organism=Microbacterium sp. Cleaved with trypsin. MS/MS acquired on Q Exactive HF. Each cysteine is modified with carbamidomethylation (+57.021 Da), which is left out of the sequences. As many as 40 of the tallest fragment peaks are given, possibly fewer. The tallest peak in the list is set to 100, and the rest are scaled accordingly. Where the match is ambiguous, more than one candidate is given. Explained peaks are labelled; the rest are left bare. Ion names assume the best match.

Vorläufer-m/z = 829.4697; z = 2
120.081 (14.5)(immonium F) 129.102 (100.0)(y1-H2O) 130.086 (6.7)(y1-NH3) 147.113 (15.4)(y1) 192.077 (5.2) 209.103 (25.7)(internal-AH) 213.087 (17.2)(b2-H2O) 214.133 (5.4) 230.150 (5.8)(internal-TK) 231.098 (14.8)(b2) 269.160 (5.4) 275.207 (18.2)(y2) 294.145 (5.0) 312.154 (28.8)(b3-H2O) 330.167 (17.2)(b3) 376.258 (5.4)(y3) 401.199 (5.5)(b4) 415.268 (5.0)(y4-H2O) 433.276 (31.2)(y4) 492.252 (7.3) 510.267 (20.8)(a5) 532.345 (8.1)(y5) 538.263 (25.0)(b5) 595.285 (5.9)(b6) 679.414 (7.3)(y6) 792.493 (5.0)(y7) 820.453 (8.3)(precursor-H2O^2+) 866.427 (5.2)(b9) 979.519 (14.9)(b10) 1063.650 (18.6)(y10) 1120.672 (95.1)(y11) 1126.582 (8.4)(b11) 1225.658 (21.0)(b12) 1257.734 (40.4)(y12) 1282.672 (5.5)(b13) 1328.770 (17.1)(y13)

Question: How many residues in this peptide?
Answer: Number of residues: 16.

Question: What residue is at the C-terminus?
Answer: The residue is lysine (K).

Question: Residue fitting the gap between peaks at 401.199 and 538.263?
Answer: gap=137.064; residue=histidine (H); residue mass=137.059

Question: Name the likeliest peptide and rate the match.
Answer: ETVAHGGTILFVGTKK
Estimated probability: 0.99

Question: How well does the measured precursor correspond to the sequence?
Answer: The theoretical m/z is 829.4672, which gives an error of +3.0 ppm.

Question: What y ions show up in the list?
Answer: y1, y2, y3, y4, y5, y6, y7, y10, y11, y12 and y13.

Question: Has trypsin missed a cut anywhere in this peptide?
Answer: 1 missed, following K15.